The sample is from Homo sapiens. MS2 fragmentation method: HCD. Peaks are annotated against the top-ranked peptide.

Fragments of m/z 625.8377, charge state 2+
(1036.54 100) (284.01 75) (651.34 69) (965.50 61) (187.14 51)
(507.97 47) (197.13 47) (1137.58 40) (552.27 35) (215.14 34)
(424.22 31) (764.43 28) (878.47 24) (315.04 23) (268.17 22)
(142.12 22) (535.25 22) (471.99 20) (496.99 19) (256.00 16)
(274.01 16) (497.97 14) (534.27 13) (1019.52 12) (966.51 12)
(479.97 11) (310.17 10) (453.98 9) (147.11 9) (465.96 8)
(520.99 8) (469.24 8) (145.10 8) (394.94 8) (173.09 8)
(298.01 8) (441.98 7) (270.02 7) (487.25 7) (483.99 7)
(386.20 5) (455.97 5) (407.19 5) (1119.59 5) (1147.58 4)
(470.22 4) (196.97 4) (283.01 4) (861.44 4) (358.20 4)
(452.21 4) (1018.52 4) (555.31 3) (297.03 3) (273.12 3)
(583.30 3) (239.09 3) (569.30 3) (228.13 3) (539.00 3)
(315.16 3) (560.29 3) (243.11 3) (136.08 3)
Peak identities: 136.08 [imm Y], 145.10 [internal TA-CO], 147.11 [y1], 173.09 [internal TA], 187.14 [a2], 197.13 [b2-H2O], 215.14 [b2], 228.13 [internal NL], 243.11 [internal QN], 268.17 [b3-H2O], 273.12 [internal ASN], 310.17 [y2], 315.16 [internal SNL], 386.20 [internal ASNL], 407.19 [y3-NH3], 424.22 [y3], 469.24 [b5-H2O], 470.22 [b5-NH3], 487.25 [b5], 534.27 [y4-H2O], 535.25 [y4-NH3], 552.27 [y4], 560.29 [y10-H2O++], 569.30 [y10++], 583.30 [b6-NH3], 651.34 [y5], 764.43 [y6], 861.44 [y7-NH3], 878.47 [y7], 965.50 [y8], 1018.52 [y9-H2O], 1019.52 [y9-NH3], 1036.54 [y9], 1137.58 [y10]
Possible identities: {"ITASNLVQNYK": 0.99}
Precursor mass error: -4.6 ppm
Backbone bonds with an ion: 10 of 10
From protein: DNA replication complex GINS protein PSF3 (GINS3, Q9BRX5)
Neutral mass: 1249.661 Da
Stretches of unproven order: none